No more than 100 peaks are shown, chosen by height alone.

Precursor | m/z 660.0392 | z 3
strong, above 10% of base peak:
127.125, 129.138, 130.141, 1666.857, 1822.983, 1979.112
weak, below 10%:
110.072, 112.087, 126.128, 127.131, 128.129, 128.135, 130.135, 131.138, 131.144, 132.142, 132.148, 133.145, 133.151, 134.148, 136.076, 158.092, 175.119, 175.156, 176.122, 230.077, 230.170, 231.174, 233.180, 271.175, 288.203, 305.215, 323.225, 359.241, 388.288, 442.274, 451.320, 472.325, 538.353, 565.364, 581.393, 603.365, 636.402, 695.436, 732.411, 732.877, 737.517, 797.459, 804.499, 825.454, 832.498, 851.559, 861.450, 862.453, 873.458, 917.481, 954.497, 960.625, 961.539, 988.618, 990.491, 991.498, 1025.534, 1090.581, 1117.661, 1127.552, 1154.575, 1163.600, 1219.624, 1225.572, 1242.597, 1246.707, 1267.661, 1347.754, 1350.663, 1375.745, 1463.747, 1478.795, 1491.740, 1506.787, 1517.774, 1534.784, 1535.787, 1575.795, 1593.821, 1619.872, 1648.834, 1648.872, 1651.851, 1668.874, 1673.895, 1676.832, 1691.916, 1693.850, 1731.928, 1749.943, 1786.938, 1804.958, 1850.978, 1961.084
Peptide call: (tmtpro)-K(tmtpro)NHEEEMLALR [99%]
Explained intensity: 64% | Bond coverage: 10 of 10 | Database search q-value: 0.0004 | Protein's organism: Homo sapiens
Assignments:
129.138	reporter
127.125	reporter
130.141	reporter
126.128	reporter
128.129	reporter
128.135	reporter
175.119	y1
130.135	reporter
133.145	reporter
134.148	reporter
132.142	reporter
132.148	reporter
1375.745	b6
133.151	reporter
131.138	reporter
131.144	reporter
127.131	reporter
110.072	immonium H
1506.787	b7
603.365	y5
305.215	tag ion
732.411	y6
1127.552	y9
1619.872	b8
1117.661	b4
988.618	b3
861.450	y7
1246.707	b5
112.087	immonium R-NH3
158.092	y1-NH3
1673.895	b9-NH3
960.625	a3
990.491	y8
851.559	b2
288.203	y2
1347.754	a6
737.517	b1
359.241	y3
271.175	y2-NH3
472.325	y4
1478.795	a7
176.122	y1+i

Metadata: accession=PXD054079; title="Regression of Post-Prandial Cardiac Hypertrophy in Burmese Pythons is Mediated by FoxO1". Sample source (organism): Python bivittatus. Experimental condition: material: heart ventricle tissue; mixed: pooled feeding timepoints (TMT multiplex). Digestion enzyme: trypsin. Acquisition was done on Q Exactive HF-X. The software merged each recognised isotope cluster into one peak at charge 1.